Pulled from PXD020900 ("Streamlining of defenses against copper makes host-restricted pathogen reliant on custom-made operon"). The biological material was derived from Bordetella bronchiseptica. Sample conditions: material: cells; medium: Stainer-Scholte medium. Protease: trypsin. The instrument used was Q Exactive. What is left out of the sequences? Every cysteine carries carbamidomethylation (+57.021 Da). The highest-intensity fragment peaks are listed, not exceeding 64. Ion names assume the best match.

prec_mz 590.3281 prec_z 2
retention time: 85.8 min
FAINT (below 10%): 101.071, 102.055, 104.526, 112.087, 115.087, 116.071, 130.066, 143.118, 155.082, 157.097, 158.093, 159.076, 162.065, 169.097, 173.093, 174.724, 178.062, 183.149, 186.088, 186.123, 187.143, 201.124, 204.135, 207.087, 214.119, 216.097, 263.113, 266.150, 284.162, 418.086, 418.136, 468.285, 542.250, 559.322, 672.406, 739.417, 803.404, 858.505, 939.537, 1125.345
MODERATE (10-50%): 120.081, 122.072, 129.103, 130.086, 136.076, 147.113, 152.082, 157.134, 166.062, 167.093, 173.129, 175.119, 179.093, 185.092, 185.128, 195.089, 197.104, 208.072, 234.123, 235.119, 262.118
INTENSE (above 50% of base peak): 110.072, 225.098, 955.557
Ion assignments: y1+ = 175.119 | y5+ = 559.322 | y6+ = 672.406 | y8+ = 858.505 | y9+ = 955.557 | b2+ = 225.098 | y1-NH3+ = 158.093 | b2-H2O+ = 207.087 | a2+ = 197.104 | internal PSV-H2O = 266.150 | internal PSV = 284.162 | internal PSVIA = 468.285 | immonium E = 102.055 | immonium H = 110.072 | immonium R-NH3 = 112.087
Peptide call: SHPSVIALAER 0.99
PTMs: none
Molecular formula: C51H86N16O16
Calculated monoisotopic mass: 1178.6408 Da
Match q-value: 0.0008
From protein: Aminotransferase, class III (L490_1664, A0ABR4RCC0)
Position in protein: 89-99
Species: Bordetella bronchiseptica
Neutral mass: 1178.642 Da
Order not fixed by the main ion series: S1-H2, S4-V5, A7-E10